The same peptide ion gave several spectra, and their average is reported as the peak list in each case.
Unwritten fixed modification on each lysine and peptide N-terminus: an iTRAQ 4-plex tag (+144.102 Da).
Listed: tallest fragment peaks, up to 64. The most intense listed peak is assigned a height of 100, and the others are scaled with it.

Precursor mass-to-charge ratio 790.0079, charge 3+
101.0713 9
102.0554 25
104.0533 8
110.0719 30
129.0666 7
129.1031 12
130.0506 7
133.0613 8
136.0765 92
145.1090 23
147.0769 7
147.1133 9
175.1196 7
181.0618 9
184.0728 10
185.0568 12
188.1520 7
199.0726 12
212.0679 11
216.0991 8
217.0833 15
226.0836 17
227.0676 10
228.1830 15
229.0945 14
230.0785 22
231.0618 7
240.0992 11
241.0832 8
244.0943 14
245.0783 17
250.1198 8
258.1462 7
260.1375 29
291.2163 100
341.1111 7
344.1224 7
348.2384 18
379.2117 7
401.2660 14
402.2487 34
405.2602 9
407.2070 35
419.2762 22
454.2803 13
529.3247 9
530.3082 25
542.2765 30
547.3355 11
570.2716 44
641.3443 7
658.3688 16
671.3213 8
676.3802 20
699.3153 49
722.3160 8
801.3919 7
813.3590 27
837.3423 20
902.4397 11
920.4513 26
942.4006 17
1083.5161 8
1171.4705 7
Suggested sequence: DFYENENDNYEDEQQK 99%
Elemental formula: C95[13C]6H142N24[15N]2O40
Calculated monoisotopic mass: 2367.0019 Da
Share of listed intensity explained: 70%
Fragment ions: 101.07 = Q immonium; 102.06 = E immonium; 136.08 = Y immonium; 145.11 = cleaved tag; 216.10 = int EN-CO; 217.08 = int ED-CO; 226.08 = int EN-H2O; 227.07 = int ED-H2O; 230.08 = int ND; 244.09 = int EN; 245.08 = int ED; 260.14 = b1; 291.22 = y1; 344.12 = int NDN; 379.21 = a2; 401.27 = y2-H2O; 402.25 = y2-NH3; 407.21 = b2; 419.28 = y2; 529.32 = y3-H2O; 530.31 = y3-NH3; 547.34 = y3; 570.27 = b3; 658.37 = y4-H2O; 671.32 = a4; 676.38 = y4; 699.32 = b4; 813.36 = b5; 902.44 = y6-H2O; 920.45 = y6; 942.40 = b6; 1083.52 = y7; 1171.47 = b8

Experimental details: The origin of the sample is Plasmodium falciparum. Note that fragmentation was by HCD.